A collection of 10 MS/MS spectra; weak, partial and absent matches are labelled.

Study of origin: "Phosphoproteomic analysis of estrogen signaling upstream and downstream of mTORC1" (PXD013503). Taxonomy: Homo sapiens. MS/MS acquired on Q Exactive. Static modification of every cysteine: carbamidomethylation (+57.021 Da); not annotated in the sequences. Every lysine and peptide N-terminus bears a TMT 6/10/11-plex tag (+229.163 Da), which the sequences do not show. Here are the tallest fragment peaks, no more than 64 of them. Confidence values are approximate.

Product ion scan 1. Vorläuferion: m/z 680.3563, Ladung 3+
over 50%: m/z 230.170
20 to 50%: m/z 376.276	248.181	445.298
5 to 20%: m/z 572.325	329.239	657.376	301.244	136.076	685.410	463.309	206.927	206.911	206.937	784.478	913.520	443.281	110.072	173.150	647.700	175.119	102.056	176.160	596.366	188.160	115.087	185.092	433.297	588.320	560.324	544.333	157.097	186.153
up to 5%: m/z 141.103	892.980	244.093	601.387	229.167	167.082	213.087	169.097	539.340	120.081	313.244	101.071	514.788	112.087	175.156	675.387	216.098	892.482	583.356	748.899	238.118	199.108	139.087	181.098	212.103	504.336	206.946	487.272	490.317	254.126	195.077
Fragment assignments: 376.28 -> y1; 329.24 -> b1; 443.28 -> b2; 572.33 -> b3; 685.41 -> b4; 784.48 -> b5; 913.52 -> b6; 748.90 -> b11++; 445.30 -> y2-H3PO4; 560.32 -> y3-H3PO4; 657.38 -> y4-H3PO4; 514.79 -> y7-H3PO4++; 301.24 -> a1; 544.33 -> a3; 647.70 -> prec-H3PO4+++; 102.06 -> imm. E; 112.09 -> imm. R-NH3; 230.17 -> whole tag
Plausible peptides:
#1 VNEIVETNRPDS[Phospho]K | probable, 90%
#2 VNEIVET[Phospho]NRPDSK | unlikely, 5%
These differ only in where the modification sits.

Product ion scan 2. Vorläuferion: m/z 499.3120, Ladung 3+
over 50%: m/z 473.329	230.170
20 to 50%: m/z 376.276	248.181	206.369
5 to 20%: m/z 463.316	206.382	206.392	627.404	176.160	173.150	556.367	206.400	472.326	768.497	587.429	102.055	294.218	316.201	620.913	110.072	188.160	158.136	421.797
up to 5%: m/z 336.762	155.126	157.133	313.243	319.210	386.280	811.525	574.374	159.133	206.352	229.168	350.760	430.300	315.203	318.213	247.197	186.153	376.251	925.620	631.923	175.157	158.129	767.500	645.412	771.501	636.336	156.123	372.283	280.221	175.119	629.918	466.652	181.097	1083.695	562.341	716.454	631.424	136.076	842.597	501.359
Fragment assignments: none made
Plausible peptides: unknown

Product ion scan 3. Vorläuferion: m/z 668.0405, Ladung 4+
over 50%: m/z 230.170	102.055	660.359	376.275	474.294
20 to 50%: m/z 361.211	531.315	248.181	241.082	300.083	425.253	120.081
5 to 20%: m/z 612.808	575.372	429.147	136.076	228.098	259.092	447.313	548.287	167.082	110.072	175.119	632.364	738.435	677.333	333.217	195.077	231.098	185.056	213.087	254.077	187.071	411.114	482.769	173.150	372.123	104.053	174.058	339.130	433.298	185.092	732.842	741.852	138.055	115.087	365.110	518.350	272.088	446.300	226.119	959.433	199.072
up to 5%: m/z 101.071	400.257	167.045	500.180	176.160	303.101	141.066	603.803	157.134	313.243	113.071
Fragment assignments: 376.28 -> y1; 425.25 -> y5++; 482.77 -> y6++; 548.29 -> y7++; 612.81 -> y8++; 677.33 -> y9++; 741.85 -> y10++; 361.21 -> b1; 474.29 -> b2; 531.32 -> b3; 660.36 -> b4; 603.80 -> y8-H2O++; 732.84 -> y10-H2O++; 959.43 -> b7-H3PO4; 333.22 -> a1; 446.30 -> a2; 632.36 -> a4; 102.06 -> imm. E; 104.05 -> imm. M; 230.17 -> whole tag
Plausible peptides:
#1 MLGEDS[Phospho]DEEEEMDTSERK isolated at M+1 | confident, 99%

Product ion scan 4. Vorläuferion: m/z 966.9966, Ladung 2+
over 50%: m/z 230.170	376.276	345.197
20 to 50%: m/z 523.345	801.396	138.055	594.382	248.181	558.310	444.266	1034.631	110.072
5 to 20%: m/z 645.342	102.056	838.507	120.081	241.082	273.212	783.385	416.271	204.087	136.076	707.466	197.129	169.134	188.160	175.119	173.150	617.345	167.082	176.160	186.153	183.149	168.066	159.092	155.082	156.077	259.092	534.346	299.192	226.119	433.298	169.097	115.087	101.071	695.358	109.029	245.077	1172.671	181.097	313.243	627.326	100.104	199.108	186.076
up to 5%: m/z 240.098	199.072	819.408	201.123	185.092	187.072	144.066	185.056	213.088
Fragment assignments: 376.28 -> y1; 523.35 -> y2; 594.38 -> y3; 707.47 -> y4; 838.51 -> y5; 1034.63 -> y7; 345.20 -> b1; 444.27 -> b2; 558.31 -> b3; 645.34 -> b4; 627.33 -> b4-H2O; 801.40 -> b6-H3PO4; 416.27 -> a2; 617.35 -> a4; 169.13 -> internal PV-CO; 197.13 -> internal PV; 120.08 -> imm. F; 230.17 -> whole tag
Plausible peptides:
#1 DVNSSS[Phospho]PVMLAFK | likely, 75%
#2 DVNSS[Phospho]SPVMLAFK | unlikely, 20%
These differ only in where the modification sits.

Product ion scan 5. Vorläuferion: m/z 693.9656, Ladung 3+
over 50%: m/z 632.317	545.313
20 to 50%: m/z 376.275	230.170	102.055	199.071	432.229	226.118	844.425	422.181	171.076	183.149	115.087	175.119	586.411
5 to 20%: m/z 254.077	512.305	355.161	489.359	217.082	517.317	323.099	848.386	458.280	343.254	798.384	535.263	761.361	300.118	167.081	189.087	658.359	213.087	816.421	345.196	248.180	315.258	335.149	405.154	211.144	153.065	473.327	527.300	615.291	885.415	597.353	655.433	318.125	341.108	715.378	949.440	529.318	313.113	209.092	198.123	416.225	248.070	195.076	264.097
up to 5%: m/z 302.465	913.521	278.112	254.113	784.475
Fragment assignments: none made
Plausible peptides: none found

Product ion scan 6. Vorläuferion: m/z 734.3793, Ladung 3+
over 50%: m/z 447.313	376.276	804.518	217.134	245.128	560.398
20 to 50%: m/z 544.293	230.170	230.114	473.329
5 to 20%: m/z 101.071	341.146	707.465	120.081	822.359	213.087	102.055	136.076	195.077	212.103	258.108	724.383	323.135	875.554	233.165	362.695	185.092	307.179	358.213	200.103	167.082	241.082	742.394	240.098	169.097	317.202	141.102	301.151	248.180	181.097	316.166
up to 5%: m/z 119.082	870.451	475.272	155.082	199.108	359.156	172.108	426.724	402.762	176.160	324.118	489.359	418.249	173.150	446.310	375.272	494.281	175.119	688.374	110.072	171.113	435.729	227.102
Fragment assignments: 376.28 -> y1; 447.31 -> y2; 560.40 -> y3; 707.47 -> y4; 804.52 -> y5; 402.76 -> y5++; 875.55 -> y6; 317.20 -> b1; 418.25 -> b2; 475.27 -> b3; 544.29 -> b4-H3PO4; 742.39 -> b6-H3PO4; 822.36 -> b6-H2O; 870.45 -> b7-H3PO4; 141.10 -> internal AP-CO; 169.10 -> internal AP; 171.11 -> internal PT-CO; 172.11 -> internal QA-CO; 181.10 -> internal PT-H2O; 199.11 -> internal PT; 200.10 -> internal QA; 212.10 -> internal TQ-H2O; 217.13 -> internal PF-CO; 230.11 -> internal TQ; 240.10 -> internal QE-H2O; 245.13 -> internal PF; 258.11 -> internal QE; 301.15 -> internal TQA; 316.17 -> internal APF; 341.15 -> internal TQE-H2O; 358.21 -> internal PFI; 359.16 -> internal TQE; 101.07 -> imm. Q; 102.06 -> imm. E; 120.08 -> imm. F; 230.17 -> whole tag
Plausible peptides:
#1 STGS[Phospho]PTQETQAPFIAK | confident, 98%

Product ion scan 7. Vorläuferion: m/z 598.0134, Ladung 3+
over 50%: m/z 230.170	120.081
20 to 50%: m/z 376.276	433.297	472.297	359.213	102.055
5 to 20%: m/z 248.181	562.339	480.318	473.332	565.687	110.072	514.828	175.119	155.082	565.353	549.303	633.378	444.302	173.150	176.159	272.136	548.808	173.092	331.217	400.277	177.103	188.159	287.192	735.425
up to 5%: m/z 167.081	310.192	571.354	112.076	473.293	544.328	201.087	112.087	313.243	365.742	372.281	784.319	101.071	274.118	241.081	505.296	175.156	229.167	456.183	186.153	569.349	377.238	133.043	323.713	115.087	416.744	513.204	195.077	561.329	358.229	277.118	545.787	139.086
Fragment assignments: none made
Plausible peptides: unassigned

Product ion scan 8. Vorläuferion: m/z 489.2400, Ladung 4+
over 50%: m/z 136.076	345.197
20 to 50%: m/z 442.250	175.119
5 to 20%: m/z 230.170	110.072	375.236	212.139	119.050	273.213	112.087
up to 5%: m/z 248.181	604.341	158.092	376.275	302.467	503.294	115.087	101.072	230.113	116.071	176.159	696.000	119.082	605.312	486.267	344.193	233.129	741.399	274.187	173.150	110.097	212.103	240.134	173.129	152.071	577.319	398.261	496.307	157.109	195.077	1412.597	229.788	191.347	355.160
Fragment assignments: 175.12 -> y1; 274.19 -> y2; 375.24 -> y3; 503.29 -> y4; 604.34 -> y5; 741.40 -> y6; 345.20 -> b1; 442.25 -> b2; 605.31 -> b3; 157.11 -> y1-H2O; 158.09 -> y1-NH3; 486.27 -> y4-NH3; 577.32 -> a3; 212.10 -> internal TQ-H2O; 230.11 -> internal TQ; 101.07 -> imm. Q; 110.07 -> imm. H; 112.09 -> imm. R-NH3; 136.08 -> imm. Y; 230.17 -> whole tag
Plausible peptides:
#1 DPYGS[Phospho]LDRHTQTVR | confident, 98%

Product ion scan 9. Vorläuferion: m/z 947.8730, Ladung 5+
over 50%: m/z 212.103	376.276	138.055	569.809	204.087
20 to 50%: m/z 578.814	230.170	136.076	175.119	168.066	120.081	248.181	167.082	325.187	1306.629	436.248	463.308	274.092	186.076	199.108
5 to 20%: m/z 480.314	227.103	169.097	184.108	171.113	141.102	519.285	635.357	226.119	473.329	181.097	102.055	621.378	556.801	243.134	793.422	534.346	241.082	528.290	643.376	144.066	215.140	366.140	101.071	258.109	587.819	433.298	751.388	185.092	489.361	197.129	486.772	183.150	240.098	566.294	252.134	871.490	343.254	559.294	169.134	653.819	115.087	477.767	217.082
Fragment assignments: none made
Plausible peptides: not identified

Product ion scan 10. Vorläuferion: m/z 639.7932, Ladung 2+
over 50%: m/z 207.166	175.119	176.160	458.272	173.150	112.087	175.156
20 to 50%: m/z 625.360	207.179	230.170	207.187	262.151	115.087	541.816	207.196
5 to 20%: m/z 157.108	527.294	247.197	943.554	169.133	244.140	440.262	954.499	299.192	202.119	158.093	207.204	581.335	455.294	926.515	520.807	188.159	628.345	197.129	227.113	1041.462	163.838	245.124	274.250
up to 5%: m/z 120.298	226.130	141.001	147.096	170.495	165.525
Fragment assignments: 175.12 -> y1; 262.15 -> y2; 458.27 -> y4; 157.11 -> y1-H2O; 158.09 -> y1-NH3; 244.14 -> y2-H2O; 245.12 -> y2-NH3; 440.26 -> y4-H2O; 527.29 -> y5-H3PO4; 628.35 -> y6-H3PO4; 455.29 -> b2-H3PO4; 112.09 -> imm. R-NH3; 230.17 -> whole tag
Plausible peptides:
#1 S[Phospho]RTS[Phospho]PVSR | probable, 90%